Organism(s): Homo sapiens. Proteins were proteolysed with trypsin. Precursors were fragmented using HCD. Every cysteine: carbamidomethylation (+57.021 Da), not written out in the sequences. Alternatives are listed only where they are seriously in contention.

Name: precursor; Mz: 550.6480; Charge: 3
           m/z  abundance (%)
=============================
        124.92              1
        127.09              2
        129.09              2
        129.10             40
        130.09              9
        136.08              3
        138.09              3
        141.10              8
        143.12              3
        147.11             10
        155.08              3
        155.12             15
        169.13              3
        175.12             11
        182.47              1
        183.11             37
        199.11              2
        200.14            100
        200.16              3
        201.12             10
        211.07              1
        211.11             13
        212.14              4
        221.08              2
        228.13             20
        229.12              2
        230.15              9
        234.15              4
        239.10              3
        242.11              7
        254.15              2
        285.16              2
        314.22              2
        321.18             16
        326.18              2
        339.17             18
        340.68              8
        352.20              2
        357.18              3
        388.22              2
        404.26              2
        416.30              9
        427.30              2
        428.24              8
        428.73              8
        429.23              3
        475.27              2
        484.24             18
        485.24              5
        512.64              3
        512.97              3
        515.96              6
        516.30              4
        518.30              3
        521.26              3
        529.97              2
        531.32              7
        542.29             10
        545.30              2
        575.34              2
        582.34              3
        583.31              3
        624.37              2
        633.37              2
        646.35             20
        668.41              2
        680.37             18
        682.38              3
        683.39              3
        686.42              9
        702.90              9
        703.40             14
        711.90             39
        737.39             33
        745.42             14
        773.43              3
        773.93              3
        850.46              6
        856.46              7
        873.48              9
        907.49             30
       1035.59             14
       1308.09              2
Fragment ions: 147.11 = y1 | 234.15 = y2 | 321.18 = y3 | 484.24 = y4 | 583.31 = y5 | 680.37 = y6 | 340.68 = y6^2+ | 737.39 = y7 | 907.49 = y9 | 1035.59 = y10 | 518.30 = y10^2+ | 582.34 = y11^2+ | 683.39 = y13^2+ | 711.90 = y14^2+ | 512.64 = y15^3+ | 228.13 = b2 | 285.16 = b3 | 129.10 = y1-18 | 130.09 = y1-17 | 702.90 = y14-18^2+ | 211.11 = b2-17 | 575.34 = b12-17^2+ | 200.14 = a2 | 127.09 = int(GP-28) | 155.08 = int(GP) | 212.14 = int(TK-18) | 230.15 = int(TK) | 254.15 = int(GPV) | 314.22 = int(KKG) | 388.22 = int(GTTK) | 427.30 = int(KKGI) | 136.08 = imm. Y | 512.97 = y15^3+ 13C | 703.40 = y14-18^2+ 13C
Proposed peptide: NLGTTKKGIGPVYSSK
Posterior probability: 0.99
Not ruled out: none close
Modifications: none
Elemental formula: C73H124N20O23
Calculated mass: 1648.9148 Da
Matched intensity: 60%
Bonds covered: 13 of 15
From protein: Adenylosuccinate synthetase isozyme 2 (ADSS2, P30520)
Taxon: Homo sapiens